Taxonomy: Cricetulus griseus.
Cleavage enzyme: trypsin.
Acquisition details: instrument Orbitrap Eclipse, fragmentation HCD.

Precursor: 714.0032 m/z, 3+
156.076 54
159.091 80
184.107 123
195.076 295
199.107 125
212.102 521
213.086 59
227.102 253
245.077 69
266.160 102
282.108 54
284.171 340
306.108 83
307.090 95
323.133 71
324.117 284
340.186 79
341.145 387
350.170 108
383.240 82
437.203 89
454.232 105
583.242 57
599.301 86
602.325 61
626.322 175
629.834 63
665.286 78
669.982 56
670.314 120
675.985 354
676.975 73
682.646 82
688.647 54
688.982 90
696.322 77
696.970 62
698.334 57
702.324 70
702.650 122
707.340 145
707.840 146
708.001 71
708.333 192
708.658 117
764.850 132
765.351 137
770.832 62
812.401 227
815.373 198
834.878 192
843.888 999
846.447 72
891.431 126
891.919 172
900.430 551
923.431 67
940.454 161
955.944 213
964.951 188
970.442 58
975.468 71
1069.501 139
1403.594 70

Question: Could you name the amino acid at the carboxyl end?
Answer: The residue is lysine (K).

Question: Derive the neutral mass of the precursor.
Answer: The value is 2138.988 Da, the product of (m/z − 1.00728) and 3.

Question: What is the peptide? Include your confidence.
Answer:
- NPELGTDTDKEQWNEVHK (99%)

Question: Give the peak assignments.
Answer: 159.091: imm W, 184.107: a2, 195.076: b2-NH3, 199.107: internal PE-CO, 212.102: b2, 227.102: internal PE, 266.160: y2-H2O, 284.171: y2, 323.133: b3-H2O, 324.117: b3-NH3, 340.186: internal PEL, 341.145: b3, 383.240: y3, 437.203: b4-NH3, 454.232: b4, 599.301: y9++, 626.322: y5, 675.985: y17+++, 698.334: y11-H2O++, 707.340: y11++, 707.840: y11++ iso1, 708.001: p-H2O+++, 708.333: p-NH3+++, 764.850: y12++, 765.351: y12++ iso1, 812.401: y6, 815.373: y13++, 834.878: y14-H2O++, 843.888: y14++, 891.431: y15-H2O++, 891.919: y15-NH3++, 900.430: y15++, 923.431: y7-NH3, 940.454: y7, 955.944: y16-H2O++, 964.951: y16++, 1069.501: y8